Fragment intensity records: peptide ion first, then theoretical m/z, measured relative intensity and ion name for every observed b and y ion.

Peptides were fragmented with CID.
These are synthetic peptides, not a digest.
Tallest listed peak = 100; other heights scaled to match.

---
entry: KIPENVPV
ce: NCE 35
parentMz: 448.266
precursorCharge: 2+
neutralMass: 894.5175
mz_array: [215.139, 242.186, 291.666, 314.207, 339.239, 341.200, 389.727, 428.250, 468.282, 557.293, 582.325, 654.346, 681.393, 767.430, 778.446]
intensity_array: [71.63, 15.73, 0.21, 6.52, 1.01, 2.21, 24.10, 1.75, 1.63, 1.59, 6.35, 37.43, 100.00, 0.40, 0.86]
assignment: ["y2", "b2", "b5++", "y3", "b3", "b6++", "b7++", "y4", "b4", "y5", "b5", "y6", "b6", "y7", "b7"]

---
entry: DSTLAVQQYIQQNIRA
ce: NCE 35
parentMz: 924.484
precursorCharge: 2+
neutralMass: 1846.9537
mz_array: [304.114, 359.240, 417.198, 473.283, 488.235, 503.277, 567.307, 587.304, 601.342, 631.336, 680.870, 715.362, 716.389, 729.400, 772.931, 823.455, 842.484, 843.421, 866.971, 879.960, 1005.548, 1006.484, 1119.568, 1133.606, 1247.627, 1261.665, 1360.733, 1375.685, 1431.770, 1489.728, 1544.854, 1602.812]
intensity_array: [1.10, 8.59, 2.79, 32.40, 14.64, 1.84, 1.08, 19.81, 59.62, 2.52, 3.58, 9.03, 4.84, 100.00, 10.12, 10.74, 43.36, 31.96, 13.34, 68.02, 49.29, 44.09, 51.51, 46.44, 30.76, 71.00, 25.49, 24.11, 16.47, 11.13, 1.25, 42.99]
assignment: ["b3", "y3", "b4", "y4", "b5", "y8++", "y9++", "b6", "y5", "y10++", "y11++", "b7", "y12++", "y6", "y13++", "y14++", "y7", "b8", "y15++", "b15++", "y8", "b9", "b10", "y9", "b11", "y10", "y11", "b12", "y12", "b13", "y13", "b14"]

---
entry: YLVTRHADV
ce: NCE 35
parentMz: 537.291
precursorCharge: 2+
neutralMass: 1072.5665
mz_array: [221.108, 233.113, 277.155, 304.150, 317.190, 349.683, 376.223, 385.719, 399.217, 421.238, 441.209, 455.759, 477.271, 478.751, 597.310, 633.372, 698.358, 770.431, 797.426, 841.468, 910.510, 956.495]
intensity_array: [0.23, 2.65, 31.67, 2.47, 0.05, 2.71, 4.29, 12.61, 32.67, 38.62, 8.39, 12.09, 1.48, 100.00, 6.83, 10.10, 40.60, 13.99, 61.18, 5.81, 2.23, 0.59]
assignment: ["y4++", "y2", "b2", "y3", "b5++", "y6++", "b3", "b6++", "y7++", "b7++", "y4", "y8++", "b4", "b8++", "y5", "b5", "y6", "b6", "y7", "b7", "y8", "b8"]

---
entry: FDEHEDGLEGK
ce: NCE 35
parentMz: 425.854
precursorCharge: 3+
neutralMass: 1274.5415
mz_array: [147.113, 167.092, 204.134, 223.634, 252.145, 263.103, 265.106, 329.627, 333.177, 374.180, 387.140, 392.145, 415.651, 442.709, 446.261, 472.193, 503.282, 507.230, 529.204, 564.744, 565.225, 618.309, 658.247, 747.352, 773.274, 830.295, 884.411, 943.379]
intensity_array: [1.54, 0.29, 12.84, 0.36, 0.91, 4.93, 2.08, 5.09, 5.26, 1.97, 7.75, 1.66, 1.84, 8.33, 0.82, 2.91, 6.13, 15.65, 6.37, 100.00, 75.00, 5.89, 0.34, 3.30, 0.72, 0.95, 0.40, 2.09]
assignment: ["y1", "y3++", "y2", "y4++", "y5++", "b2", "b4++", "b5++", "y3", "y7++", "b6++", "b3", "b7++", "y8++", "y4", "b8++", "y5", "y9++", "b4", "y10++", "b10++", "y6", "b5", "y7", "b6", "b7", "y8", "b8"]

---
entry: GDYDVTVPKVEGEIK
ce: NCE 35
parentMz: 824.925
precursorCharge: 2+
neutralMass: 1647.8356
mz_array: [260.197, 336.119, 389.239, 401.737, 446.261, 450.263, 451.146, 488.243, 499.798, 550.214, 550.322, 575.304, 599.856, 602.298, 651.262, 657.369, 674.372, 695.330, 738.901, 750.330, 796.414, 802.467, 847.383, 899.520, 975.478, 998.588, 1074.547, 1099.636, 1198.704, 1203.589, 1260.611, 1313.731, 1389.653, 1476.794, 1502.737]
intensity_array: [2.85, 0.73, 0.31, 0.17, 5.18, 1.90, 5.99, 0.95, 0.52, 11.85, 11.85, 3.02, 13.05, 0.11, 6.87, 5.02, 3.01, 0.48, 37.99, 8.62, 1.13, 2.61, 0.26, 100.00, 0.04, 17.40, 2.56, 38.67, 3.80, 4.17, 0.28, 1.50, 8.42, 0.22, 3.26]
assignment: ["y2", "b3", "y3", "y7++", "y4", "y8++", "b4", "b9++", "y9++", "b5", "y10++", "y5", "y11++", "b11++", "b6", "y12++", "y6", "b13++", "y13++", "b7", "y14++", "y7", "b8", "y8", "b9", "y9", "b10", "y10", "y11", "b11", "b12", "y12", "b13", "y13", "b14"]

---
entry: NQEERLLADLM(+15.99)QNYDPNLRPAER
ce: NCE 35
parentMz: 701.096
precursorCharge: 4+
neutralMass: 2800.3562
mz_array: [210.122, 243.109, 247.817, 304.162, 318.182, 329.151, 356.525, 371.222, 372.151, 375.199, 385.693, 428.243, 442.235, 472.251, 476.770, 477.754, 491.580, 501.194, 534.283, 535.267, 540.591, 578.286, 591.809, 615.815, 616.628, 628.353, 640.307, 657.295, 665.327, 672.836, 678.002, 715.697, 729.356, 736.866, 741.437, 770.379, 777.378, 786.378, 809.729, 810.383, 810.745, 833.408, 853.759, 855.480, 866.925, 867.909, 876.422, 883.463, 896.445, 924.439, 925.423, 952.532, 954.500, 959.957, 973.949, 1016.499, 1067.559, 1069.527, 1087.513, 1165.563, 1182.611, 1214.090, 1215.613, 1230.623, 1249.608, 1329.647, 1344.164, 1344.666, 1457.705, 1849.839]
intensity_array: [0.06, 4.86, 0.27, 0.22, 0.47, 2.05, 0.75, 2.12, 2.07, 1.18, 2.17, 7.02, 5.85, 2.24, 44.17, 29.64, 7.21, 1.33, 11.80, 26.42, 20.03, 26.98, 13.59, 43.16, 19.21, 1.75, 20.81, 19.84, 26.00, 100.00, 16.33, 4.18, 12.40, 65.38, 3.67, 9.33, 3.87, 12.66, 4.54, 62.35, 62.35, 3.99, 43.73, 2.72, 16.22, 14.34, 5.19, 13.05, 6.12, 18.75, 22.79, 10.27, 17.36, 15.06, 1.05, 1.71, 0.78, 10.06, 1.81, 2.40, 6.02, 0.24, 0.53, 0.52, 0.11, 1.64, 0.26, 0.26, 0.07, 0.13]
assignment: ["y5+++", "b2", "y6+++", "y2", "y8+++", "b5++", "y9+++", "y6++", "b3", "y3", "b6++", "y7++", "b7++", "y4", "y8++", "b8++", "y12+++", "b4", "y9++", "b9++", "y13+++", "y14+++", "b10++", "y10++", "y15+++", "y5", "y16+++", "b5", "b11++", "y11++", "y17+++", "y18+++", "b12++", "y12++", "y6", "b6", "b19+++", "b13++", "b20+++", "y13++", "y20+++", "b21+++", "y21+++", "y7", "y14++", "b14++", "b22+++", "b7", "y22+++", "y15++", "b15++", "y8", "b8", "y16++", "b16++", "y17++", "y9", "b9", "b18++", "b19++", "b10", "b20++", "y20++", "y10", "b21++", "b11", "y22++", "y11", "b12", "b15"]

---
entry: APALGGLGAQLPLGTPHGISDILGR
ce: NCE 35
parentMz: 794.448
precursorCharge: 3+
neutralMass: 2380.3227
mz_array: [232.140, 240.134, 287.171, 345.224, 353.218, 387.229, 410.240, 458.309, 467.261, 484.270, 532.796, 573.336, 580.345, 583.320, 611.831, 637.367, 660.367, 668.373, 708.404, 716.899, 773.441, 773.452, 776.436, 804.946, 830.473, 836.462, 837.470, 861.489, 872.989, 901.500, 949.547, 958.042, 962.518, 967.532, 986.552, 1015.063, 1019.060, 1046.599, 1064.585, 1071.605, 1075.602, 1104.113, 1107.124, 1159.683, 1165.632, 1216.705, 1222.654, 1317.753, 1335.738, 1414.805, 1432.791, 1545.875, 1673.933, 1744.970, 1801.992]
intensity_array: [0.20, 2.57, 0.20, 2.59, 8.06, 0.17, 4.03, 10.20, 4.61, 5.26, 8.95, 1.20, 21.94, 1.84, 2.62, 6.45, 6.54, 2.38, 19.68, 52.83, 23.50, 23.50, 4.20, 0.62, 9.97, 7.10, 18.18, 2.99, 21.15, 100.00, 19.59, 16.65, 7.51, 3.02, 32.76, 91.94, 0.84, 0.48, 19.98, 19.69, 0.72, 0.17, 18.13, 2.77, 2.18, 1.80, 3.31, 4.33, 1.44, 1.37, 11.45, 0.82, 0.06, 0.10, 0.05]
assignment: ["y2", "b3", "y5++", "y3", "b4", "y7++", "b5", "y4", "b6", "y9++", "y10++", "y5", "b7", "y11++", "y12++", "b8", "y6", "y13++", "b9", "y14++", "y15++", "y7", "b17++", "b18++", "y8", "b10", "y16++", "b19++", "y17++", "y18++", "b11", "y19++", "b21++", "y9", "y20++", "y21++", "b22++", "b12", "y10", "y22++", "b23++", "b24++", "y23++", "b13", "y11", "b14", "y12", "b15", "y13", "b16", "y14", "y15", "y16", "y17", "y18"]

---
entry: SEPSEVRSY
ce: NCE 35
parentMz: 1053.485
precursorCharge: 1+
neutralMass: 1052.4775
mz_array: [314.135, 401.167, 425.214, 524.283, 530.209, 629.278, 653.325, 740.357, 785.379, 837.410, 872.411, 966.453]
intensity_array: [0.88, 0.03, 1.56, 21.98, 0.64, 1.08, 1.06, 0.85, 9.42, 100.00, 3.54, 0.29]
assignment: ["b3", "b4", "y3", "y4", "b5", "b6", "y5", "y6", "b7", "y7", "b8", "y8"]

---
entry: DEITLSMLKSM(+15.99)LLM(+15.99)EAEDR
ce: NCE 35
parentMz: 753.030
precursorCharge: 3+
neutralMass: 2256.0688
mz_array: [245.077, 290.146, 310.138, 358.161, 383.655, 419.188, 440.197, 459.209, 490.226, 496.740, 516.276, 559.792, 570.257, 572.293, 613.773, 619.268, 633.309, 659.325, 689.851, 734.363, 746.393, 766.304, 790.365, 799.883, 819.911, 843.399, 879.388, 884.432, 899.941, 903.449, 919.951, 950.465, 984.472, 992.472, 1007.007, 1031.544, 1041.986, 1071.528, 1118.576, 1139.507, 1226.539, 1265.612, 1354.634, 1378.696, 1491.780, 1685.791]
intensity_array: [14.84, 9.92, 2.24, 8.67, 5.13, 13.35, 12.98, 10.71, 26.29, 5.29, 5.38, 4.08, 9.36, 13.11, 2.95, 56.98, 11.12, 10.52, 36.45, 100.00, 2.15, 46.53, 5.97, 26.88, 46.02, 51.12, 37.06, 36.28, 30.10, 0.97, 33.89, 96.48, 30.74, 23.18, 85.64, 1.40, 19.51, 1.23, 1.09, 0.57, 3.36, 7.09, 0.81, 10.35, 3.96, 0.45]
assignment: ["b2", "y2", "y5++", "b3", "y6++", "y3", "y7++", "b4", "y4", "y8++", "b9++", "b10++", "y9++", "b5", "y10++", "y5", "b11++", "b6", "b12++", "y12++", "b13++", "y6", "b7", "y13++", "b14++", "y14++", "y7", "b15++", "y15++", "b8", "b16++", "y16++", "b17++", "y8", "y17++", "b9", "b18++", "y18++", "b10", "y9", "y10", "b11", "y11", "b12", "b13", "y14"]

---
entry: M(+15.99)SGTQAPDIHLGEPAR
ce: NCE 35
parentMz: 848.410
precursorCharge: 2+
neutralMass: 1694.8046
mz_array: [246.156, 292.096, 343.209, 393.144, 472.251, 504.267, 521.202, 529.273, 552.793, 584.277, 588.312, 592.240, 612.788, 642.357, 652.341, 677.309, 689.292, 702.865, 731.376, 761.354, 774.892, 779.416, 804.319, 892.500, 917.403, 1007.527, 1054.462, 1104.580, 1167.546, 1175.617, 1224.568, 1303.675, 1353.610, 1404.723, 1450.663, 1461.745, 1521.700, 1548.776]
intensity_array: [0.18, 0.65, 17.49, 2.42, 3.01, 1.44, 3.96, 25.61, 2.19, 0.15, 1.37, 11.83, 0.38, 18.95, 1.47, 0.36, 0.61, 5.15, 14.47, 0.91, 2.36, 30.86, 15.17, 37.65, 5.03, 3.00, 10.47, 100.00, 15.93, 31.18, 2.87, 5.76, 16.76, 1.87, 0.12, 0.80, 2.32, 0.13]
assignment: ["y2", "b3", "y3", "b4", "y4", "y9++", "b5", "y5", "y10++", "b11++", "y11++", "b6", "b12++", "y6", "y12++", "b13++", "b7", "y13++", "y14++", "b15++", "y15++", "y7", "b8", "y8", "b9", "y9", "b10", "y10", "b11", "y11", "b12", "y12", "b13", "y13", "b14", "y14", "b15", "y15"]

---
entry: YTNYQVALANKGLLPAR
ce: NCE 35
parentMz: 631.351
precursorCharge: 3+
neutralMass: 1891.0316
mz_array: [175.119, 228.650, 246.156, 265.118, 285.192, 343.209, 377.750, 379.161, 434.772, 456.293, 470.290, 526.832, 542.225, 562.351, 569.377, 611.885, 626.398, 662.338, 670.283, 675.914, 718.880, 754.493, 757.446, 769.352, 775.422, 814.468, 840.389, 864.991, 868.536, 939.573, 953.473, 1024.510, 1052.657, 1123.695, 1138.553]
intensity_array: [0.12, 0.17, 0.09, 8.60, 0.27, 7.23, 2.33, 4.45, 3.75, 6.14, 7.75, 8.92, 4.32, 13.33, 4.29, 12.13, 7.85, 1.87, 4.34, 28.98, 1.09, 0.35, 24.87, 4.63, 1.56, 100.00, 3.60, 15.98, 0.26, 0.94, 1.60, 1.15, 0.33, 0.47, 0.52]
assignment: ["y1", "y4++", "y2", "b2", "y5++", "y3", "y7++", "b3", "y8++", "y4", "y9++", "y10++", "b4", "y11++", "y5", "y12++", "y6", "b12++", "b5", "y13++", "b13++", "y7", "y14++", "b6", "b14++", "y15++", "b7", "y16++", "y8", "y9", "b8", "b9", "y10", "y11", "b10"]

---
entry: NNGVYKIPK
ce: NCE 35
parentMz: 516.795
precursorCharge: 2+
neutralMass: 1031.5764
mz_array: [147.113, 229.093, 243.176, 244.166, 286.115, 324.708, 357.250, 374.242, 385.183, 395.216, 402.753, 443.743, 459.774, 485.345, 548.246, 648.408, 676.341, 747.476, 789.425, 804.498, 886.478, 918.541]
intensity_array: [0.62, 25.46, 11.40, 77.64, 31.13, 2.11, 39.92, 6.71, 22.61, 5.60, 11.35, 4.12, 50.24, 26.93, 6.53, 77.34, 10.24, 17.38, 100.00, 60.64, 6.00, 3.05]
assignment: ["y1", "b2", "y4++", "y2", "b3", "y5++", "y3", "y6++", "b4", "b7++", "y7++", "b8++", "y8++", "y4", "b5", "y5", "b6", "y6", "b7", "y7", "b8", "y8"]

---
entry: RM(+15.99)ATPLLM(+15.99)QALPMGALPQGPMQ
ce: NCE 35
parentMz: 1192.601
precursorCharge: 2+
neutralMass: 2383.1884
mz_array: [375.170, 375.181, 432.191, 476.229, 560.250, 657.302, 686.365, 770.387, 772.393, 799.449, 807.912, 841.424, 864.454, 898.445, 946.485, 1005.520, 1029.486, 1054.047, 1074.543, 1119.567, 1126.538, 1145.581, 1239.622, 1258.665, 1310.660, 1355.717, 1438.718, 1486.758, 1543.779, 1585.754, 1614.816, 1698.838, 1727.901, 1908.974, 1953.012]
intensity_array: [1.95, 1.95, 5.44, 8.58, 6.60, 100.00, 3.04, 13.99, 5.85, 14.90, 4.71, 2.78, 3.60, 5.41, 16.25, 11.09, 12.41, 14.18, 3.84, 49.19, 48.75, 14.84, 18.57, 37.55, 2.36, 5.69, 0.75, 13.04, 2.05, 7.46, 15.95, 4.14, 94.38, 9.47, 3.23]
assignment: ["y3", "b3", "y4", "b4", "y5", "y6", "b6", "y7", "b14++", "b7", "b15++", "y8", "b16++", "y9", "b8", "b19++", "y10", "b20++", "b9", "b21++", "y11", "b10", "y12", "b11", "y13", "b12", "y14", "b13", "b14", "y15", "b15", "y16", "b16", "y18", "b18"]